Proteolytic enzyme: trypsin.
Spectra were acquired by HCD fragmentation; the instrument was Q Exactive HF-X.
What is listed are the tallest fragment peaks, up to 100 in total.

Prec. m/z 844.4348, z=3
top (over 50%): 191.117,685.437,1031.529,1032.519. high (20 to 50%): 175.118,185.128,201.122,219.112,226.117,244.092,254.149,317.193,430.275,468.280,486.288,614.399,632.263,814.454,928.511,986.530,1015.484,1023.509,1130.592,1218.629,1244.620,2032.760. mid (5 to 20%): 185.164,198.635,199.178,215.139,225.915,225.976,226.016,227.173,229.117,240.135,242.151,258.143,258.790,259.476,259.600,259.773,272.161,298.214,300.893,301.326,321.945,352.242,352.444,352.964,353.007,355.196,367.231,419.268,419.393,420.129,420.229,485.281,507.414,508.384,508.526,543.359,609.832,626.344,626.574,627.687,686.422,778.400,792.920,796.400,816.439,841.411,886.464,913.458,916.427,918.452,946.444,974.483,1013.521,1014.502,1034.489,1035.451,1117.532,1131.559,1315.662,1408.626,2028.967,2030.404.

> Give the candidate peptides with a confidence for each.
1. LASLTPGFSGADVANVCNEAALIAAR (prob. 99%)

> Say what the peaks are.
ion	m/z
y10	1031.529
y7	685.437
y6	614.399
y3	317.193
y12	1244.620
y4	430.275
b5	486.288
y1	175.118
b5-H2O	468.280
y9	928.511
int(GAD)	244.092
b2	185.128
y11	1130.592
b3-H2O	254.149
y21 2+	1023.509
b3	272.161
y13	1315.662
y10-H2O	1013.521
y5	543.359
y10-NH3	1014.502
b12	1117.532
y21-NH3	2028.967
b4-H2O	367.231

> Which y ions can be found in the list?
y1, y3, y4, y5, y6, y7, y9, y10, y11, y12, y13 and y21.